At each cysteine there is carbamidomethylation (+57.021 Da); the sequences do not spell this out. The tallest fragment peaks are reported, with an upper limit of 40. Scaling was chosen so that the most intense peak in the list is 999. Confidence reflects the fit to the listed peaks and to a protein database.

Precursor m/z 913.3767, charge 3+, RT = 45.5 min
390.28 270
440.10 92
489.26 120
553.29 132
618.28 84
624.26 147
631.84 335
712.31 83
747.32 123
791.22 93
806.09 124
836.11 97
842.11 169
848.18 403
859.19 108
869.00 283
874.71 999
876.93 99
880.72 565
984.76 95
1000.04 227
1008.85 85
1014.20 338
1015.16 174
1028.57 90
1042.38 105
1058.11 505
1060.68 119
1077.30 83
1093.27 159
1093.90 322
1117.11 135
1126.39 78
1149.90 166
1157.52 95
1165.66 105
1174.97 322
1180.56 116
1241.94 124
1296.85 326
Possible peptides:
- LAALALASSENSS(+79.97)T(+79.97)PEECEEVNEK, outside chance
- LAALALASS(+79.97)ENSST(+79.97)PEECEEVNEK, outside chance
- LAALALASSENS(+79.97)ST(+79.97)PEECEEVNEK, outside chance
- LAALALASS(+79.97)ENSS(+79.97)TPEECEEVNEK, outside chance
Neutral mass: 2737.108 Da
What each peak is, assuming the first:
y3+ 390.28
b5+ 440.10
y4+ 489.26
b6+ 553.29
y5+ 618.28
b7+ 624.26
y10++ 631.84
y6+ 747.32
y12++ 806.09
p-H3PO4+++ 880.72
y17-H3PO4++ 1008.85
y16++ 1014.20
y17++ 1058.11
y18++ 1093.27
b21-H3PO4++ 1126.39
y19++ 1149.90
b21++ 1174.97
y21++ 1241.94
b23++ 1296.85

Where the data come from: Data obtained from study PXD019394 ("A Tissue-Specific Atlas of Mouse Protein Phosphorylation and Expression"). The sample was taken from Mus musculus. The protein sample was treated with trypsin for digestion. The peptide ions were fragmented by CID; the mass spectrometer was LTQ Orbitrap. MS2 resolution: low (0.5 m/z tolerance).